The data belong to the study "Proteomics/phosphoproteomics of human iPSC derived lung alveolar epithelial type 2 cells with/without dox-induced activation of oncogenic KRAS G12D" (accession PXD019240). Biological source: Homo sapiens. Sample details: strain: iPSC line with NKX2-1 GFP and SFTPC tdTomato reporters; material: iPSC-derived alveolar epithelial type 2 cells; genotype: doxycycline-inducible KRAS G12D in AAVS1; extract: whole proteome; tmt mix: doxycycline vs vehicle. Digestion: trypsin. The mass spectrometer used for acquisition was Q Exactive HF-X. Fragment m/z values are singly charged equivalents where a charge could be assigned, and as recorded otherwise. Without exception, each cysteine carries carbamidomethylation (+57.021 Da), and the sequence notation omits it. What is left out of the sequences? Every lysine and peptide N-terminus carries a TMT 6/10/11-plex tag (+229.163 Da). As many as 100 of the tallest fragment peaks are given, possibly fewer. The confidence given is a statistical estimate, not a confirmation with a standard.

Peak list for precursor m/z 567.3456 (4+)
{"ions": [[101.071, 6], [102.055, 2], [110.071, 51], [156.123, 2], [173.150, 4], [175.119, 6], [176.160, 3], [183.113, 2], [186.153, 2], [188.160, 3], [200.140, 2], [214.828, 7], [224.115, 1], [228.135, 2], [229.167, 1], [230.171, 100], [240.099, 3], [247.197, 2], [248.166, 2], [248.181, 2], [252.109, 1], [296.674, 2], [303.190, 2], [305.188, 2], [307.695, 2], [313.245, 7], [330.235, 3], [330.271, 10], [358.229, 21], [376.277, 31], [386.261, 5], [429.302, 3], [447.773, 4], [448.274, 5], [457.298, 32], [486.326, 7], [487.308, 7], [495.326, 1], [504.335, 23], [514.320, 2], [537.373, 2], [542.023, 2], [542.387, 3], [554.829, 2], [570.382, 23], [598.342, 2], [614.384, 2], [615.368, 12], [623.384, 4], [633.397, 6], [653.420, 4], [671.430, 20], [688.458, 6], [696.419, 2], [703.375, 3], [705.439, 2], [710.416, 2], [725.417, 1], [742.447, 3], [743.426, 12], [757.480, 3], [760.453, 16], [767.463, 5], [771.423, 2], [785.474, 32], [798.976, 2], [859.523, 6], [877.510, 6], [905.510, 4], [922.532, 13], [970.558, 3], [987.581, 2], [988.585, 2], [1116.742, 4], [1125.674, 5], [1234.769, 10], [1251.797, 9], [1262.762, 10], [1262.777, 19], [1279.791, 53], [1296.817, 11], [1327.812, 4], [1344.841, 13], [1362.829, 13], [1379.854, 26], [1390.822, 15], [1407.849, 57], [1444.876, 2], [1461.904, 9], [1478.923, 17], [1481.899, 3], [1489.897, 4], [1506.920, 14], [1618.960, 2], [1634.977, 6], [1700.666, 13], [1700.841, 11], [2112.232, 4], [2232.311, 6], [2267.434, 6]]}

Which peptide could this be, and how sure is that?
QVITNHKQVQQQK
How sure: near certain, 99%

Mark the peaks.
101.071: imm. Q, 110.071: imm. H, 200.140: internal QV-28, 224.115: internal NH-28, 228.135: internal QV, 230.171: intact tag, 252.109: internal NH, 330.235: a1, 358.229: b1, 376.277: y1, 429.302: a2, 457.298: b2, 486.326: y2-18, 487.308: y2-17, 495.326: internal HK, 504.335: y2, 542.387: a3, 570.382: b3, 614.384: y3-18, 615.368: y3-17, 623.384: internal HKQ, 653.420: b4-18, 671.430: b4, 710.416: internal TNHK, 742.447: y4-18, 743.426: y4-17, 757.480: a5, 760.453: y4, 767.463: b5-18, 785.474: b5, 859.523: y5, 905.510: b6-17, 922.532: b6, 970.558: y6-17, 987.581: y6, 1251.797: a7, 1262.762: b7-17, 1279.791: b7, 1327.812: y7-17, 1344.841: y7, 1379.854: a8, 1390.822: b8-17, 1407.849: b8, 1478.923: a9, 1481.899: y8, 1489.897: b9-17, 1506.920: b9, 1634.977: b10

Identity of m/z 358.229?
The ion at m/z 358.229 is b1, corresponding to the first residue (Q), charge 1+.

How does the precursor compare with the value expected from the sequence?
The expected m/z is 567.3454, making the error +0.3 ppm.

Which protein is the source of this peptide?
Mediator of RNA polymerase II transcription subunit 25 (MED25, Q71SY5), residues 539 to 551.